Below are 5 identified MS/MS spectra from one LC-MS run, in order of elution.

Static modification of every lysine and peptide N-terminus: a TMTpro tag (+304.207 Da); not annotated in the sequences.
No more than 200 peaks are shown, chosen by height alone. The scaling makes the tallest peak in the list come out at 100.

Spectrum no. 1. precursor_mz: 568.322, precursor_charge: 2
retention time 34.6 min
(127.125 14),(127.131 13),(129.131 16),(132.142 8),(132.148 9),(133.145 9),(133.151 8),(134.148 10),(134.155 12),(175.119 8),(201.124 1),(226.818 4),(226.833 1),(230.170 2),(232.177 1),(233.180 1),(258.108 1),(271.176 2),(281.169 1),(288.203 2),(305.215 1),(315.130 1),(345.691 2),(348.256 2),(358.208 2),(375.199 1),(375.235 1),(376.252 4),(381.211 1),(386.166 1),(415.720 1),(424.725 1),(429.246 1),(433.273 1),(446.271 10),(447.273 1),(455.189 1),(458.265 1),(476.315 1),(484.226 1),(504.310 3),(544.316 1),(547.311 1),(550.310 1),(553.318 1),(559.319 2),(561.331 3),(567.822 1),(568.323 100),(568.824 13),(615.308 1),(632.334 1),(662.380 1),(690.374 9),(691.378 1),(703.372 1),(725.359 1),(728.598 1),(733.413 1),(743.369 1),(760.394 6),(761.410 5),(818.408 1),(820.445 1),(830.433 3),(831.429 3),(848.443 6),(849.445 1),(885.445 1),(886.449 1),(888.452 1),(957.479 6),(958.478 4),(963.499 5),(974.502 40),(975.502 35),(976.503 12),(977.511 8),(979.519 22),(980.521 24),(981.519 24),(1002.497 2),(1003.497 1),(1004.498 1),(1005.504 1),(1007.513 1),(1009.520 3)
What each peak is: 127.125: tag reporter | 127.131: tag reporter | 129.131: tag reporter | 132.142: tag reporter | 132.148: tag reporter | 133.145: tag reporter | 133.151: tag reporter | 134.148: tag reporter | 134.155: tag reporter | 175.119: y1 | 258.108: internal-AGE | 271.176: y2-NH3 | 288.203: y2 | 305.215: intact tag | 315.130: internal-GAGE | 348.256: a1 | 358.208: y3-NH3 | 375.235: y3 | 376.252: b1 | 429.246: y4-NH3 | 433.273: b2 | 446.271: y4 | 447.273: y4+i | 476.315: a3 | 504.310: b3 | 559.319: prec-H2O²⁺ | 561.331: b4 | 568.323: prec²⁺ | 568.824: prec²⁺+i | 615.308: y6-NH3 | 632.334: y6 | 662.380: a5 | 690.374: b5 | 691.378: b5+i | 703.372: y7 | 733.413: a6 | 743.369: y8-NH3 | 760.394: y8 | 761.410: b6 | 820.445: a7 | 830.433: b7-H2O | 831.429: b7-H2O+i | 848.443: b7 | 849.445: b7+i
ID: AGAGEASLR
Match confidence: 99%
Formula: C41[13C]7H83N13[15N]2O16
Theoretical neutral mass: 1134.6318 Da
Intensity explained: 58%
Bond coverage: 8 of 8
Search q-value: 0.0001
From protein: Uncharacterized protein (Bd0498, Q6MQH0)
Protein positions: 397-405

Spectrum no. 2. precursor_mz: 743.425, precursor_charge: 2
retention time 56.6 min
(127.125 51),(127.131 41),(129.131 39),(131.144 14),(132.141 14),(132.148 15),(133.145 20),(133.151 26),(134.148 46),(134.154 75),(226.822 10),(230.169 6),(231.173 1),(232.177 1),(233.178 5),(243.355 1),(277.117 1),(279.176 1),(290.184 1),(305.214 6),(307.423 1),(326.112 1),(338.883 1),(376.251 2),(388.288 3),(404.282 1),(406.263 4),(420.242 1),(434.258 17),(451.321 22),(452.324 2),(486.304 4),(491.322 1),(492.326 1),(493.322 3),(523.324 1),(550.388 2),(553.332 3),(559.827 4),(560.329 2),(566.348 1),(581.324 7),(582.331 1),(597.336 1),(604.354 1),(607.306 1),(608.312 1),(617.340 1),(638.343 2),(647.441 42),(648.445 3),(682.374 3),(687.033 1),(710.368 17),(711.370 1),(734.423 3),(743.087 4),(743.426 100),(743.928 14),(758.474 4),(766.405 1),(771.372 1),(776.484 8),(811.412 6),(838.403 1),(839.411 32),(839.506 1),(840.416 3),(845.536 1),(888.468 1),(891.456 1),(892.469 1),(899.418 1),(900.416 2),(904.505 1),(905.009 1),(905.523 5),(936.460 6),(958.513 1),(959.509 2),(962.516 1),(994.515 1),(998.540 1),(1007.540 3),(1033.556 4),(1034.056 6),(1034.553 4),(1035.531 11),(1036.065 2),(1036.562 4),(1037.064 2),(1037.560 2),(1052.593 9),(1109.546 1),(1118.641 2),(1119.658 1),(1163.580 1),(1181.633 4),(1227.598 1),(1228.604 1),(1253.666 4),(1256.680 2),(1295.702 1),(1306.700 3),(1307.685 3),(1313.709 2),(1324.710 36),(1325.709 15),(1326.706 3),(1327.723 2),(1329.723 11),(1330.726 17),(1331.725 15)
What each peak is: 127.125: tag reporter | 127.131: tag reporter | 129.131: tag reporter | 131.144: tag reporter | 132.141: tag reporter | 132.148: tag reporter | 133.145: tag reporter | 133.151: tag reporter | 134.148: tag reporter | 134.154: tag reporter | 277.117: internal-FE | 305.214: intact tag | 406.263: a1 | 434.258: b1 | 451.321: y1 | 452.324: y1+i | 550.388: y2 | 553.332: a2 | 581.324: b2 | 582.331: b2+i | 647.441: y3 | 648.445: y3+i | 682.374: a3 | 710.368: b3 | 711.370: b3+i | 734.423: prec-H2O²⁺ | 743.426: prec²⁺ | 743.928: prec²⁺+i | 758.474: y4-H2O | 776.484: y4 | 811.412: a4 | 839.411: b4 | 840.416: b4+i | 905.523: y5 | 936.460: b5 | 1007.540: a6 | 1035.531: b6 | 1052.593: y6
ID: EFEEPVK
Match confidence: 99%
Formula: C56[13C]14H110N10[15N]4O20
Theoretical neutral mass: 1484.8372 Da
Intensity explained: 75%
Bond coverage: 6 of 6
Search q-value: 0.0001
From protein: S1 motif domain-containing protein (Bd0954, Q6MPA5)
Protein positions: 215-221

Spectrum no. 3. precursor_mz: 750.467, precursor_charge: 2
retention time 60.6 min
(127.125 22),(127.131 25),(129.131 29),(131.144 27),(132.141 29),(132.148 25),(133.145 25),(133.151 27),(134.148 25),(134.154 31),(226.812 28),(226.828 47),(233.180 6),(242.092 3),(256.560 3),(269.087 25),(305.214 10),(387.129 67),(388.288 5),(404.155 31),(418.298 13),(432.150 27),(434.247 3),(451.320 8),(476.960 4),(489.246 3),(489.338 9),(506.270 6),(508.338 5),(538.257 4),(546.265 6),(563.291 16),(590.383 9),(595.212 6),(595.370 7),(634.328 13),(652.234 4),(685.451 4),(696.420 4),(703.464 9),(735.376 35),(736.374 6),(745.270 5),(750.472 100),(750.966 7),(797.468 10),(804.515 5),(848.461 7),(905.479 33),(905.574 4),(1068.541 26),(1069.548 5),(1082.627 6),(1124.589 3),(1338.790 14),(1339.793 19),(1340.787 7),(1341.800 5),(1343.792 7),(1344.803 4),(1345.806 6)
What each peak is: 127.125: tag reporter | 127.131: tag reporter | 129.131: tag reporter | 131.144: tag reporter | 132.141: tag reporter | 132.148: tag reporter | 133.145: tag reporter | 133.151: tag reporter | 134.148: tag reporter | 134.154: tag reporter | 305.214: intact tag | 418.298: b1 | 451.320: y1 | 489.338: b2 | 508.338: y2 | 590.383: b3 | 595.370: y3 | 685.451: b4-H2O | 696.420: y4 | 703.464: b4 | 750.472: prec²⁺ | 797.468: y5 | 804.515: b5 | 905.574: b6 | 1082.627: y8
ID: LATITTSGK
Match confidence: 99%
Formula: C54[13C]14H120N12[15N]4O20
Theoretical neutral mass: 1498.9216 Da
Intensity explained: 48%
Bond coverage: 8 of 8
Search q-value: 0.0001
From protein: Cell wall surface anchor family protein (Bd2133, Q6ML84)
Protein positions: 334-342

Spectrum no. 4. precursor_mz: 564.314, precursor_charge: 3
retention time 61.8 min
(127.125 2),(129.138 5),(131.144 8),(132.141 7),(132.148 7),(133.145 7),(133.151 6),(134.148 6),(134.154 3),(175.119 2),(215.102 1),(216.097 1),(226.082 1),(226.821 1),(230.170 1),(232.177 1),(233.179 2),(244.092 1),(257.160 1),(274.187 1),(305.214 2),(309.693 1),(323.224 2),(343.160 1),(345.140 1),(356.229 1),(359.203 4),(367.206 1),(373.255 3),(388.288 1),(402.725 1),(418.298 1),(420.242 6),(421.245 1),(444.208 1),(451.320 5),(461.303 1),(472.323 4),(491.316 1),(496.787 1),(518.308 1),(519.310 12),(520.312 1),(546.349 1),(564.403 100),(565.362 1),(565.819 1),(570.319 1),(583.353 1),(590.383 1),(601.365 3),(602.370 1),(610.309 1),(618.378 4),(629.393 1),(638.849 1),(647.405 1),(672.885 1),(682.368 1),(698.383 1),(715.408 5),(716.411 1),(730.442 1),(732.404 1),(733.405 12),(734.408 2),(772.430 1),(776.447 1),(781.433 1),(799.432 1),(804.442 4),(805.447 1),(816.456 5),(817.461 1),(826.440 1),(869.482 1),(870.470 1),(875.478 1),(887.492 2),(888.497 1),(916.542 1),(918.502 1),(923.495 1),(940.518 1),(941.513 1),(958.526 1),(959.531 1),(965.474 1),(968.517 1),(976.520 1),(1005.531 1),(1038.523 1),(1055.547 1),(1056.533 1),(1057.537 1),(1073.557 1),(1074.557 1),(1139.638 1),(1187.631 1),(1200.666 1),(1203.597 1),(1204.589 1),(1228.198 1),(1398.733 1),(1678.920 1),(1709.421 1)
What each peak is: 127.125: tag reporter | 129.138: tag reporter | 131.144: tag reporter | 132.141: tag reporter | 132.148: tag reporter | 133.145: tag reporter | 133.151: tag reporter | 134.148: tag reporter | 134.154: tag reporter | 175.119: y1 | 215.102: internal-VD | 216.097: internal-TN | 226.082: internal-NE-H2O | 244.092: internal-NE | 257.160: y2-NH3 | 274.187: y2 | 305.214: intact tag | 343.160: internal-NEV | 345.140: internal-TNE | 356.229: y3-NH3 | 373.255: y3 | 420.242: b1 | 421.245: b1+i | 444.208: internal-TNEV | 472.323: y4 | 491.316: a2 | 519.310: b2 | 520.312: b2+i | 583.353: y5-H2O | 590.383: a3 | 601.365: y5 | 602.370: y5+i | 618.378: b3 | 698.383: y6-NH3 | 715.408: y6 | 716.411: y6+i | 733.405: b4 | 734.408: b4+i | 776.447: a5 | 799.432: y7-NH3 | 804.442: b5 | 805.447: b5+i | 816.456: y7 | 817.461: y7+i | 869.482: y8-H2O | 870.470: y8-NH3 | 875.478: b6 | 887.492: y8 | 888.497: y8+i | 940.518: y9-H2O | 958.526: y9 | 959.531: y9+i | 976.520: b7 | 1055.547: y10-H2O | 1056.533: y10-NH3 | 1057.537: y10-NH3+i | 1073.557: y10 | 1074.557: y10+i
ID: DVVDAATNEVVVR
Match confidence: 99%
Formula: C66[13C]7H124N18[15N]2O25
Theoretical neutral mass: 1689.9222 Da
Intensity explained: 52%
Bond coverage: 12 of 12
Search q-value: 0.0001
From protein: DNA-directed RNA polymerase subunit beta' (rpoC, Q6MJ10)
Protein positions: 833-845

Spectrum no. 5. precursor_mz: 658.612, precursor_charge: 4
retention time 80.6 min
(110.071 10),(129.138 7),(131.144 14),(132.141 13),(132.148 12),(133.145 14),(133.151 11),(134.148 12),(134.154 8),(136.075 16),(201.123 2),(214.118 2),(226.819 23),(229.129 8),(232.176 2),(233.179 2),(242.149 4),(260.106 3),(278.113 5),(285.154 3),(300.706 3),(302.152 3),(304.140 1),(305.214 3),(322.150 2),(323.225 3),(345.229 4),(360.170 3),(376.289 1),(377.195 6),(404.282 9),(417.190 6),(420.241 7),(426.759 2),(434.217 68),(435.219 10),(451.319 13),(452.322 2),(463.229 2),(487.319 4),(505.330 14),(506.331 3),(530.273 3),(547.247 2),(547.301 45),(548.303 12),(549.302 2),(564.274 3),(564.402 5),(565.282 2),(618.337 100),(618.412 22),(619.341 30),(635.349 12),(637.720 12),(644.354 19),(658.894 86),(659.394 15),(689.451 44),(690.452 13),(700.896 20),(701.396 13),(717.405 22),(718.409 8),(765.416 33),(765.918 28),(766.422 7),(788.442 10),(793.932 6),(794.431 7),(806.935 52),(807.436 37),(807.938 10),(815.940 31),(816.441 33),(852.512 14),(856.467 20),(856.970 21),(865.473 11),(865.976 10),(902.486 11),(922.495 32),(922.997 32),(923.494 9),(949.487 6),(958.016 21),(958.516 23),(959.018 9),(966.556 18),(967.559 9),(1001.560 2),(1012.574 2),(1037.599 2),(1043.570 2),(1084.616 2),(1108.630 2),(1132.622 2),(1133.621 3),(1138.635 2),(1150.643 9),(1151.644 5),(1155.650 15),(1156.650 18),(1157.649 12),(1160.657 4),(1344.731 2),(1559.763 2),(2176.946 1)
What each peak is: 110.071: imm H | 129.138: tag reporter | 131.144: tag reporter | 132.141: tag reporter | 132.148: tag reporter | 133.145: tag reporter | 133.151: tag reporter | 134.148: tag reporter | 134.154: tag reporter | 136.075: imm Y | 201.123: internal-TV | 214.118: internal-VN | 229.129: y2-NH3 | 242.149: internal-AVA | 260.106: internal-GMA | 278.113: internal-YN | 285.154: internal-VNA | 302.152: internal-LGM | 304.140: internal-PSH-H2O | 305.214: intact tag | 322.150: internal-PSH | 360.170: y3-NH3 | 376.289: a1 | 377.195: y3 | 404.282: b1 | 417.190: y4-NH3 | 434.217: y4 | 435.219: y4+i | 487.319: b2-H2O | 505.330: b2 | 506.331: b2+i | 530.273: y5-NH3 | 547.301: y5 | 548.303: y5+i | 549.302: y5+2i | 564.274: internal-PSHLE | 565.282: internal-PSHLE+i | 618.337: y6 | 618.412: b3 | 619.341: y6+i | 635.349: b9-H2O²⁺ | 644.354: b9²⁺ | 689.451: b4 | 690.452: b4+i | 700.896: b10²⁺ | 701.396: b10²⁺+i | 717.405: y7 | 718.409: y7+i | 765.416: b11²⁺ | 765.918: b11²⁺+i | 766.422: b11²⁺+2i | 788.442: y8 | 806.935: b12-H2O²⁺ | 807.436: b12-H2O²⁺+i | 807.938: b12-H2O²⁺+2i | 815.940: b12²⁺ | 816.441: b12²⁺+i | 852.512: b5 | 856.467: b13-H2O²⁺ | 856.970: b13-H2O²⁺+i | 865.473: b13²⁺ | 865.976: b13²⁺+i | 902.486: y9 | 922.495: b14²⁺ | 922.997: b14²⁺+i | 923.494: b14²⁺+2i | 958.016: b15²⁺ | 958.516: b15²⁺+i | 959.018: b15²⁺+2i | 966.556: b6 | 967.559: b6+i | 1001.560: y10 | 1132.622: b8-H2O | 1133.621: b8-NH3 | 1150.643: b8 | 1151.644: b8+i | 1344.731: y13
ID: VTLAYNPSHLETVNAVALGMAR
Match confidence: 99%
Formula: C110[13C]7H192N30[15N]2O34S
Theoretical neutral mass: 2630.4175 Da
Intensity explained: 81%
Bond coverage: 18 of 21
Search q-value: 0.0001
From protein: oxoglutarate dehydrogenase (succinyl-transferring) (sucA, Q6MJP2)
Protein positions: 278-299

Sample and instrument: Sample origin: Bdellovibrio bacteriovorus HD100. Experimental condition: strain: HD100 and K-12 MG1655; material: cell pellet; genotype: wild type; medium: Ca/HEPES buffer. Proteolytic enzyme: trypsin. Acquired on Orbitrap Fusion Lumos.